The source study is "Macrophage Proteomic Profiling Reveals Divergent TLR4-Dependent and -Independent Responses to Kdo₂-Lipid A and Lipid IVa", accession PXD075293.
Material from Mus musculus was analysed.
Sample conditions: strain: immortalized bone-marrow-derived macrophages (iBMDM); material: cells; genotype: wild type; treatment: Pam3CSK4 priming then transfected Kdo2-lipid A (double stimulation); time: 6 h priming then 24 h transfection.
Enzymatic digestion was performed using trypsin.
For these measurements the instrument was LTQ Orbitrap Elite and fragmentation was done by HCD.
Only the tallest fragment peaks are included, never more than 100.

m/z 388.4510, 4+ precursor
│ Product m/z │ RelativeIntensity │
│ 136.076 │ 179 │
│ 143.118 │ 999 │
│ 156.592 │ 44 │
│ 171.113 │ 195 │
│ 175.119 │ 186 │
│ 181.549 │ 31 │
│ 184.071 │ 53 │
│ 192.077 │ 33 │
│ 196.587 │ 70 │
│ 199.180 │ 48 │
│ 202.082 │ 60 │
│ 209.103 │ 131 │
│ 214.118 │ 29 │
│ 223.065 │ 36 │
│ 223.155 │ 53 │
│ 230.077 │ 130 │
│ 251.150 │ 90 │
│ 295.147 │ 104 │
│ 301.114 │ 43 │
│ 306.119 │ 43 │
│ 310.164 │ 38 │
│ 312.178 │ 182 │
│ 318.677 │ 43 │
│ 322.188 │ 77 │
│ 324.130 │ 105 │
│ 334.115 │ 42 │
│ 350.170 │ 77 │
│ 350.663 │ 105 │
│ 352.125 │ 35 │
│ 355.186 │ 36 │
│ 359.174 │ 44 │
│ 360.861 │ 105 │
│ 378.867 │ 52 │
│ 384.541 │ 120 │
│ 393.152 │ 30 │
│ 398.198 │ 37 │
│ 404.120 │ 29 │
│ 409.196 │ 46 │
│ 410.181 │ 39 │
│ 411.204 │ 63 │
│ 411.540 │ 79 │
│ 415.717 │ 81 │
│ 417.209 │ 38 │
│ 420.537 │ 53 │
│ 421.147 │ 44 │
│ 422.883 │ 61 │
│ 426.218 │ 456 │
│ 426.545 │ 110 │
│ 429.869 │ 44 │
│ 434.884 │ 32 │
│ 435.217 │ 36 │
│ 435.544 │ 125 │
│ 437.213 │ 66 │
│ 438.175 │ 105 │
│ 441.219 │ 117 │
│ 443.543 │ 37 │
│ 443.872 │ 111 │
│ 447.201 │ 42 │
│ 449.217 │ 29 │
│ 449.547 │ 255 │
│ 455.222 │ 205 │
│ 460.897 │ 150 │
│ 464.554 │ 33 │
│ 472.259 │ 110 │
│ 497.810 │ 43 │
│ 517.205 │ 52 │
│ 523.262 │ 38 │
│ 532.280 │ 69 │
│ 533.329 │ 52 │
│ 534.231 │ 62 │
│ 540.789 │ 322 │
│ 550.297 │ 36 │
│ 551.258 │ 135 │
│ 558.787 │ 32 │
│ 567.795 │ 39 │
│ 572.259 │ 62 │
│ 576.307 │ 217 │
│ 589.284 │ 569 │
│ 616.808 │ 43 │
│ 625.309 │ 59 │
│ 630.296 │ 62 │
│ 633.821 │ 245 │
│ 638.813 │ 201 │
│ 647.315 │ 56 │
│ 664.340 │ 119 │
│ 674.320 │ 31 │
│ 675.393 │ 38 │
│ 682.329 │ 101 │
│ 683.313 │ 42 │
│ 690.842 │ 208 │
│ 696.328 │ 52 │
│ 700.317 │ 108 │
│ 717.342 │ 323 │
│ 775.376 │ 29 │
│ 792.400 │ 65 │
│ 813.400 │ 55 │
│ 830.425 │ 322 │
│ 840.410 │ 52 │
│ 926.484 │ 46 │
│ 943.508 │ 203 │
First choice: AVNDAHLLQYNHR - 0.99
PTMs: none
Mass error: -0.1 ppm
Intensity explained: 67%
Bonds covered: 11 of 12
From protein: Galectin-3 (Lgals3, P16110)
Observed mass: 1549.775 Da
Residues the ladder does not order: A1-V2
Annotated peaks:
136.076 imm Y
143.118 a2
156.592 y2++
171.113 b2
175.119 y1
202.082 internal-ND-CO
209.103 internal-AH
214.118 internal-VN
223.155 internal-HL-CO
230.077 internal-ND
251.150 internal-HL
295.147 y4++
301.114 internal-NDA
312.178 y2
322.188 internal-AHL
324.130 internal-DAH
350.663 y5-NH3++
359.174 y5++
360.861 y8+++
384.541 y9+++
409.196 y3-NH3
415.717 y6++
422.883 y10+++
426.218 y3
437.213 internal-DAHL
438.175 internal-NDAH
460.897 y11+++
472.259 y7++
532.280 y8-NH3++
540.789 y8++
567.795 y9-NH3++
572.259 y4-NH3
576.307 y9++
589.284 y4
625.309 y10-NH3++
633.821 y10++
682.329 y11-NH3++
690.842 y11++
700.317 y5-NH3
717.342 y5
813.400 y6-NH3
830.425 y6
926.484 y7-NH3
943.508 y7